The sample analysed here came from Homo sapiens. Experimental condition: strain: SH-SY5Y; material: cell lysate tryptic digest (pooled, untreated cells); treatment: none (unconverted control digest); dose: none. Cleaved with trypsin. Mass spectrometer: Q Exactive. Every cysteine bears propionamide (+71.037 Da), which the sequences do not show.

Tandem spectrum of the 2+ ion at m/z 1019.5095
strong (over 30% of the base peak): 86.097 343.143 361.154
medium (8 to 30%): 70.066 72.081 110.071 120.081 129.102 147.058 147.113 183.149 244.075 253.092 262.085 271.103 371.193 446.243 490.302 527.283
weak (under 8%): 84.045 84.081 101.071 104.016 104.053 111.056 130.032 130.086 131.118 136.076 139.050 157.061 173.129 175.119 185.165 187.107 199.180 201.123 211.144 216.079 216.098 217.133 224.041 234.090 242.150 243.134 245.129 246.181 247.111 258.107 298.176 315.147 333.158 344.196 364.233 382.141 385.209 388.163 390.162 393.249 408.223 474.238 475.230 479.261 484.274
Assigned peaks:
147.113 y1+ +K
246.181 y2+ +V
393.249 y3+ +F
490.302 y4+ +P
262.085 b2+ +CS
361.154 b3+ +V
474.238 b4+ +L
129.102 y1-H2O+
130.086 y1-NH3+
244.075 b2-H2O+
343.143 b3-H2O+
147.058 a1+
234.090 a2+
333.158 a3+
446.243 a4+
173.129 int. LS-CO
183.149 int. LP-CO
187.107 int. SV
201.123 int. LS
211.144 int. LP
216.098 int. SQ
217.133 int. PF-CO
245.129 int. PF
258.107 int. QE
298.176 int. PLS
344.196 int. PFV
70.066 imm(P)
72.081 imm(V)
84.045 imm(E-H2O)
84.081 imm(K-NH3)
86.097 imm(L/I)
101.071 imm(Q)
104.053 imm(M)
120.081 imm(F)
Best match: CSVLPLSQNQEFMPFVK, probability 90%
Mods: only the fixed ones
Theoretical neutral mass: 2037.0064 Da
Mass error: -0.9 ppm
Source protein: Glycine--tRNA ligase (GARS1, P41250)
Organism: Homo sapiens
Observed mass: 2037.004 Da
Residues whose order the peaks leave open: C1-S2, P5-M13